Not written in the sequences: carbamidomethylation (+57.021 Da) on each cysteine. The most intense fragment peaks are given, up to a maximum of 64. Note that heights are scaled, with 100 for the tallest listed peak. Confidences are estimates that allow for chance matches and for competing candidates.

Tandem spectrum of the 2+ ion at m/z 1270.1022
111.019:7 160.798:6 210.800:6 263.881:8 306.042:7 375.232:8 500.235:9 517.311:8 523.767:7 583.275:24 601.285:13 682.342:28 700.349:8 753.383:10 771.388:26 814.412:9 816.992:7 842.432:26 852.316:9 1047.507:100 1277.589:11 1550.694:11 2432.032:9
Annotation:
- 375.232: y3 +SIR
- 517.311: y5 +AA
- 1047.507: y11
- 1277.589: y13 +TE
- 1550.694: y15 +CL
- 500.235: b5
- 601.285: b6 +T
- 700.349: b7 +V
- 771.388: b8 +A
- 842.432: b9 +A
- 583.275: b6-H2O
- 682.342: b7-H2O
- 753.383: b8-H2O
Best hit: [Acetyl]-LASGETVAAFCLTEPSSGSDAASIR
Conf.: 40%
Precursor neutral mass: 2538.190 Da

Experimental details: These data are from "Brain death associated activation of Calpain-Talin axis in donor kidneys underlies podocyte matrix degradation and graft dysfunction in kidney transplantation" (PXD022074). Organism of origin: Homo sapiens. Biopsies homogenised in RIPA with inhibitors; pools of five per outcome separated by SDS-PAGE, lanes cut into horizontal slices, in-gel reduction, alkylation and trypsin digestion; nano-UHPLC-MS/MS on Q Exactive HF, label-free. The protease used was trypsin. Spectra were acquired on Q Exactive HF.